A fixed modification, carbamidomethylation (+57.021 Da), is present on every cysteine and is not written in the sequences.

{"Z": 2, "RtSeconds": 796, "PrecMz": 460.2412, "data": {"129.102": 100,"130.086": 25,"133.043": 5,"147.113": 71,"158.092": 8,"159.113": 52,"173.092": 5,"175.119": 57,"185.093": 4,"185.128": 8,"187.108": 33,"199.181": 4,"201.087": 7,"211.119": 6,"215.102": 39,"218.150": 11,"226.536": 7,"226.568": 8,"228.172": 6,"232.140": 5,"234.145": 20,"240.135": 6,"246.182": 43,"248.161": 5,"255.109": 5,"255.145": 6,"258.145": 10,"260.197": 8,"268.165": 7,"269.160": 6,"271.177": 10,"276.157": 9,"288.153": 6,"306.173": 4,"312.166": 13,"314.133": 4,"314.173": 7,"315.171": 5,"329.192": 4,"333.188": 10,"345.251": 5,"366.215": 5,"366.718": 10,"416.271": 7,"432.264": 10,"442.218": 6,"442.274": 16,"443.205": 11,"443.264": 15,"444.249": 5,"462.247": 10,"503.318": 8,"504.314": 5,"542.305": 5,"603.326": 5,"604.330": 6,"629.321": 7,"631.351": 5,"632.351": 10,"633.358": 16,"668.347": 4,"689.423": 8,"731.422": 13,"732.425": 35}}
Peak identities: y1 +K (147.113), y2 +A (218.150), b5 (542.305), y1-H2O (129.102), y1-NH3 (130.086), imm(C(cam)) (133.043)
Best match: RLTGNCAK
Assignment confidence: fairly high, 90%
Theoretical neutral mass: 918.4705 Da
Share of listed intensity explained: 25%
Cleavages seen: 3 of 7
Organism: Fervidobacterium pennivorans
Residues the ladder does not order: R1-N5

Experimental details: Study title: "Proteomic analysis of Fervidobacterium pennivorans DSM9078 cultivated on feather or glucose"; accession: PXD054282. In terms of species, the sample is from Fervidobacterium pennivorans DSM 9078. Sample conditions: strain: DSM 9078; genome: CP003260. The proteins underwent trypsin digestion. The peptides were measured on Orbitrap Exploris 480.